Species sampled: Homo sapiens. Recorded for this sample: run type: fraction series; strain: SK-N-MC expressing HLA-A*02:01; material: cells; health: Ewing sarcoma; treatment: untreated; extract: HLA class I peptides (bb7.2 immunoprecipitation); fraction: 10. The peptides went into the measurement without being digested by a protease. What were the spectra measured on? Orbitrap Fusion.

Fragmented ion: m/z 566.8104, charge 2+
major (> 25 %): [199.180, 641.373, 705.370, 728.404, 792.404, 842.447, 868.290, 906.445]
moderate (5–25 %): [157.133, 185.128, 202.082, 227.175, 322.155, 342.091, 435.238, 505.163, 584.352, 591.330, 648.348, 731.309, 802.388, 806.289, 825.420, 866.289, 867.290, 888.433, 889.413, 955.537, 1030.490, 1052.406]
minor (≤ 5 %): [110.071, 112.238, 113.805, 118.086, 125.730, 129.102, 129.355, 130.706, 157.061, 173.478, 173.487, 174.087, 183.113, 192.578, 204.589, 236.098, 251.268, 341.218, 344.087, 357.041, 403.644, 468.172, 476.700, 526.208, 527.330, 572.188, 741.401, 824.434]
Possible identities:
  LLNSGGGVIRM(ox) - 0.99
Precursor error: -0.7 ppm
Share of listed intensity explained: 64%
Source protein: Schlafen family member 11 (SLFN11, Q7Z7L1)
Protein positions: 53-63
Observed mass: 1131.606 Da
Order not shown by the fragments: G7-V8, R10-M11
Peak annotations: 199.18 [a(2)], 202.08 [int(SGG)], 227.18 [b(2)], 322.16 [y(2)], 341.22 [b(3)], 435.24 [y(3)], 527.33 [y(5)-CH4SO], 584.35 [y(6)-CH4SO], 591.33 [y(5)], 641.37 [y(7)-CH4SO], 648.35 [y(6)], 705.37 [y(7)], 728.40 [y(8)-CH4SO], 792.40 [y(8)], 842.45 [y(9)-CH4SO], 888.43 [y(9)-H2O], 889.41 [y(9)-NH3], 906.45 [y(9)], 955.54 [y(10)-CH4SO]